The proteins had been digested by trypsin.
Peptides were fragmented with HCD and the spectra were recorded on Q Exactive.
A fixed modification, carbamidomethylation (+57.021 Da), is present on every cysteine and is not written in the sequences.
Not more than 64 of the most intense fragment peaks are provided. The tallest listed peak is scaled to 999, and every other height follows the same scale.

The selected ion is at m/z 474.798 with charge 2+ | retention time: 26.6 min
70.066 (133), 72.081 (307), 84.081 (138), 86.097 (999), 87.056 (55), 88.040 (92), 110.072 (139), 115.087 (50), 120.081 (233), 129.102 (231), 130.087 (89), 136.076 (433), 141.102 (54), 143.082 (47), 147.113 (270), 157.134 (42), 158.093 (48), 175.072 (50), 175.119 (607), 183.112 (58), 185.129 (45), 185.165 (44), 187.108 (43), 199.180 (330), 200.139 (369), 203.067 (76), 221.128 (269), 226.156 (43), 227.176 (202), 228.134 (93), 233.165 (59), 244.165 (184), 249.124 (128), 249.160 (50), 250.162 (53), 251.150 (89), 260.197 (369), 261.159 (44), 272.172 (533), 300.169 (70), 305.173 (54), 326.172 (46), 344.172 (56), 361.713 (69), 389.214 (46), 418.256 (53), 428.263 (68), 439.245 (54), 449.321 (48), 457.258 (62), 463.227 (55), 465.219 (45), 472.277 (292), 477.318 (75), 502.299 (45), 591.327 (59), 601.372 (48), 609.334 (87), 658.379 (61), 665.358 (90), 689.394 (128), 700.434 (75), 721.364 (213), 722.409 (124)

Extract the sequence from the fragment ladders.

A precursor at m/z 474.798 with charge 2+ means a neutral mass of 947.581 Da.

Here is the y series, read from the C-terminus and starting from water plus a proton (19.018):
y1 147.113: +128.095 = K
y2 260.197: +113.084 = L/I
y4 472.277: +212.080 = a gap, perhaps D + P
y5 609.334: +137.057 = H
Remaining mass between the last y ion and MH+: 339.25 = unidentified residues

b ladder, read from the N-terminal end, beginning with a proton (1.007):
b2 227.176: +226.169 = a mass that would fit L/I + L/I
b4 477.318: +250.142 = a gap, perhaps H + L/I
b6 689.394: +212.076 = a gap, perhaps D + P
Subtracting water and the last b ion from MH+: 241.18 = a gap, perhaps K + L/I

The complement of y 609.334 lies 113.09 from b 227.176: L/I

From these steps alone: <gap 226.169>LH<gap 212.076>LK. L = Leu or Ile.

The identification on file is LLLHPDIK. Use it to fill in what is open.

LL weighs 226.168, for the gap of 226.169.
PD weighs 212.080, for the gap of 212.076.
Peptide mass: 947.580 Da (calculated).

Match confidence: confident, 99%
Annotated peaks: 70.066 (immonium P), 84.081 (immonium K-NH3), 86.097 (immonium L/I), 88.040 (immonium D), 110.072 (immonium H), 129.102 (y1-H2O), 130.087 (y1-NH3), 147.113 (y1), 199.180 (a2), 227.176 (b2), 260.197 (y2), 305.173 (y5++), 326.172 (internal PDI), 361.713 (y6++), 418.256 (y7++), 449.321 (a4), 463.227 (internal LHPD), 472.277 (y4), 477.318 (b4), 591.327 (y5-H2O), 609.334 (y5), 689.394 (b6)